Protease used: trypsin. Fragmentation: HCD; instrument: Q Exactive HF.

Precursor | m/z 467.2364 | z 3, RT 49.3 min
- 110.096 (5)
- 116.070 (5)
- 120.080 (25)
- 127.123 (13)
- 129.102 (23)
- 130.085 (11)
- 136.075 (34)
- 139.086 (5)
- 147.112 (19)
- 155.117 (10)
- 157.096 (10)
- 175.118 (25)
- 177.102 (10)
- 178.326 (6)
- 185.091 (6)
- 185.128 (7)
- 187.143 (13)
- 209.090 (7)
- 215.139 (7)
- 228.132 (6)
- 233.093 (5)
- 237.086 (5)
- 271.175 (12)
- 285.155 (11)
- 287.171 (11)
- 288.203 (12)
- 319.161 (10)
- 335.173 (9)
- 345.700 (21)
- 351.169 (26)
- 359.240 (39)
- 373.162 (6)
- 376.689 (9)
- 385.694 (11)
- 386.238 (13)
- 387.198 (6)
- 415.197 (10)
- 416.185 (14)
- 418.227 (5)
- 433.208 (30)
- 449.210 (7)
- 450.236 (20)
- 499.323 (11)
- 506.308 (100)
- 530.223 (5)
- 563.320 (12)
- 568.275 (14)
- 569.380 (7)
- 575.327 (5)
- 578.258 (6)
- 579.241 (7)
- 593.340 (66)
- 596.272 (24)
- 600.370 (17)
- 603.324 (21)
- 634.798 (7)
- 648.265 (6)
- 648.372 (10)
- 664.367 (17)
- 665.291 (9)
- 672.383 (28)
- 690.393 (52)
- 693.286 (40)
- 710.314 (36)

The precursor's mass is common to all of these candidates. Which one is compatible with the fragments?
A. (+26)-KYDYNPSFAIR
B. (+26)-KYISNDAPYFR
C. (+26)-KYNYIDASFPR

A, that is, (+26)-KYDYNPSFAIR. The number of matched b and y ions is 11 for A, 2 for B and 2 for C.

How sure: probable
What each peak is: 120.080: immonium F, 127.123: a1, 136.075: immonium Y, 155.117: b1, 157.096: internal PS-CO, 175.118: y1, 185.091: internal PS, 185.128: internal AI, 271.175: y2-NH3, 288.203: y2, 345.700: y6++, 359.240: y3, 415.197: b3-H2O, 416.185: b3-NH3, 433.208: b3, 506.308: y4, 568.275: a4, 575.327: y5-H2O, 578.258: b4-H2O, 579.241: b4-NH3, 593.340: y5, 596.272: b4, 672.383: y6-H2O, 690.393: y6, 693.286: b5-NH3, 710.314: b5